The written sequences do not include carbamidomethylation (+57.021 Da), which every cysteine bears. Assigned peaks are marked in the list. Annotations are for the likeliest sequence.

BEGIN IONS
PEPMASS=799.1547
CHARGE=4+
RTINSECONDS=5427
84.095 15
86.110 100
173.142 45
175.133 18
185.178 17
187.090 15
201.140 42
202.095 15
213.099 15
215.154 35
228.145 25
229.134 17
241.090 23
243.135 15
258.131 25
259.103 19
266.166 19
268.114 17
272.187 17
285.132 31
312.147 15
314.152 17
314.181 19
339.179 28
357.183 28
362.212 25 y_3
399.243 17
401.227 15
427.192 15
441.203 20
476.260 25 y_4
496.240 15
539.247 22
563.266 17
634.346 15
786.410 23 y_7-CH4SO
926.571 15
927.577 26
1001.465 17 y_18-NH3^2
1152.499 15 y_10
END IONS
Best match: SLAEINSTIM(+15.99)VIVQEINAVSSQM(+15.99)NLNSQK - 0.60; else none of these - 0.40
Measured neutral mass: 3192.590 Da

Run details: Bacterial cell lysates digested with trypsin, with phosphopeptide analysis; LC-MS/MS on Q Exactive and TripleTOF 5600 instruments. Conditions of this sample: organism: Helicobacter pylori. Proteolytic enzyme: trypsin.